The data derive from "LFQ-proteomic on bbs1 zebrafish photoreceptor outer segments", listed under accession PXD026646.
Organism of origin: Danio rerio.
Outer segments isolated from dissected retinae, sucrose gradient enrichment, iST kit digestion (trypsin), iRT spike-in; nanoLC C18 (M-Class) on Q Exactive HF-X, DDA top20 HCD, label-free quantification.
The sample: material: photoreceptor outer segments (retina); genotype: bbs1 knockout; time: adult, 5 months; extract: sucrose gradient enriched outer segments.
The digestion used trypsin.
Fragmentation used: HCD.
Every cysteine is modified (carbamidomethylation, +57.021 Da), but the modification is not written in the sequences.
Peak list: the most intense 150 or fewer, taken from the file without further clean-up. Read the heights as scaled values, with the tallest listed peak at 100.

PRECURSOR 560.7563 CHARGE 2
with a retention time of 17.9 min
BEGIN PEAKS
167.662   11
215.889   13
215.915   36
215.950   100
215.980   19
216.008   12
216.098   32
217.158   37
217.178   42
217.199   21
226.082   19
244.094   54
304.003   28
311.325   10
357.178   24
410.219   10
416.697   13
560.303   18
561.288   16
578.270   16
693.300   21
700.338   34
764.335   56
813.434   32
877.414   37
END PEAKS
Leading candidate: NELADM[Oxidation]QQR (prob. 0.99)
Modifications: oxidation on M6
Formula: C43H73N15O18S
Monoisotopic mass: 1119.4979 Da
Error: +0.2 ppm
Intensity explained: 41%
Bond coverage: 4 of 8
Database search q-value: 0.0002
From protein: Synaptosomal-associated protein 25-A (snap25a, Q5TZ66)
Location: 9-17
Protein's organism: Danio rerio
Observed mass: 1119.498 Da
Stretches of unproven order: N1-E2, M6-R9
Peak identities: 764.335: y6; 244.094: b2; 877.414: y7; 700.338: y6-CH4SO; 216.098: a2; 357.178: b3; 693.300: y5; 226.082: b2-H2O; 578.270: y4